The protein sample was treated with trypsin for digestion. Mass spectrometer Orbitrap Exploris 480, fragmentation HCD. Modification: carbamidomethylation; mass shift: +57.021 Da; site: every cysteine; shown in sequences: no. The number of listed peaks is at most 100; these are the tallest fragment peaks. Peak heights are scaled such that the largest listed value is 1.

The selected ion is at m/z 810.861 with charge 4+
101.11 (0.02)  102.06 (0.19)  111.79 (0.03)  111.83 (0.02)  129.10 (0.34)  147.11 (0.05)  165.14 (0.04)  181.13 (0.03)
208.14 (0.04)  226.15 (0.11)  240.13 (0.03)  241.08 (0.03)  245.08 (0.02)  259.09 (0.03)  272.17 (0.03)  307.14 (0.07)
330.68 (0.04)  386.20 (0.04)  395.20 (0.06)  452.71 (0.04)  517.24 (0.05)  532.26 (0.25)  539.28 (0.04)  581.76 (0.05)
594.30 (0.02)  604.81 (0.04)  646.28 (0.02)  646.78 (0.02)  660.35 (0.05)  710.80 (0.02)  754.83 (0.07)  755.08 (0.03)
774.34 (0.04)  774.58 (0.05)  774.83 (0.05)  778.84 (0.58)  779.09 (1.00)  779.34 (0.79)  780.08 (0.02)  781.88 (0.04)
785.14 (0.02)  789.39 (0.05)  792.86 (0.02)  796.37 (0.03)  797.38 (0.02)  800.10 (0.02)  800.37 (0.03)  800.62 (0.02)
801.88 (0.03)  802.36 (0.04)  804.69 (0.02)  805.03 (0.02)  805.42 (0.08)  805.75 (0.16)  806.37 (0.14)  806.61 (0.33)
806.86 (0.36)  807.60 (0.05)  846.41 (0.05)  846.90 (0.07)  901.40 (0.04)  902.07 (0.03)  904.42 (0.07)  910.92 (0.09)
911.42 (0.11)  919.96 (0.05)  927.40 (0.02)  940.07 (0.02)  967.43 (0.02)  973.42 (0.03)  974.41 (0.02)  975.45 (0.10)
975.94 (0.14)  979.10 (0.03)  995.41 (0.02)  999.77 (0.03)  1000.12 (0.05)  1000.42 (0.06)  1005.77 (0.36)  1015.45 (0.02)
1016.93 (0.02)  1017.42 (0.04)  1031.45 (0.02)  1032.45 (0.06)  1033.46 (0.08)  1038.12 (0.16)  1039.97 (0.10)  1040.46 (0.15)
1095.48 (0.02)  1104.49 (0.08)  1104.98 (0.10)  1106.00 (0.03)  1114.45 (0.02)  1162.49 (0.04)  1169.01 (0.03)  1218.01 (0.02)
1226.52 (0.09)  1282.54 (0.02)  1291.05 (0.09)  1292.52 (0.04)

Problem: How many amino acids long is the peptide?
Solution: 26 amino acid residues.

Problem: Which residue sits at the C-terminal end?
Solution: It is lysine (K).

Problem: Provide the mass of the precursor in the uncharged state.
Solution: First m/z − 1.00728, then × 4: 3239.415 Da.

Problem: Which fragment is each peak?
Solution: 101.11 (a1); 102.06 (immonium E); 129.10 (y1-H2O); 147.11 (y1); 208.14 (b2-H2O); 226.15 (b2); 307.14 (y2); 330.68 (y5^2+); 386.20 (y6-H2O^2+); 395.20 (y6^2+); 452.71 (y7^2+); 517.24 (y8^2+); 532.26 (y4); 539.28 (b5); 581.76 (y9^2+); 604.81 (b10^2+); 646.28 (y10^2+); 646.78 (y10^2+ isotope); 660.35 (y5); 710.80 (y11^2+); 778.84 (y25^4+); 779.09 (y25^4+ isotope); 779.34 (y25^4+ 2nd isotope); 781.88 (b13^2+); 789.39 (y6); 806.37 (precursor-H2O^4+); 806.61 (precursor-NH3^4+); 806.86 (precursor-NH3^4+ isotope); 846.41 (b14^2+); 901.40 (y21^3+); 904.42 (y7); 910.92 (b15^2+); 911.42 (b15^2+ isotope); 973.42 (y23^3+); 975.45 (b16^2+); 975.94 (b16^2+ isotope); 1005.77 (y24^3+); 1015.45 (y8-H2O); 1016.93 (y16^2+); 1031.45 (b17-NH3^2+); 1033.46 (y8); 1038.12 (y25^3+); 1039.97 (b17^2+); 1095.48 (b18-H2O^2+); 1104.49 (b18^2+); 1162.49 (y9); 1169.01 (b19^2+); 1218.01 (b20-NH3^2+); 1226.52 (b20^2+); 1282.54 (b21-NH3^2+); 1291.05 (b21^2+)

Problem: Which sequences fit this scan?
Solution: KPPTDEQQQRPQEEEEEEEDEKPQCK, near certain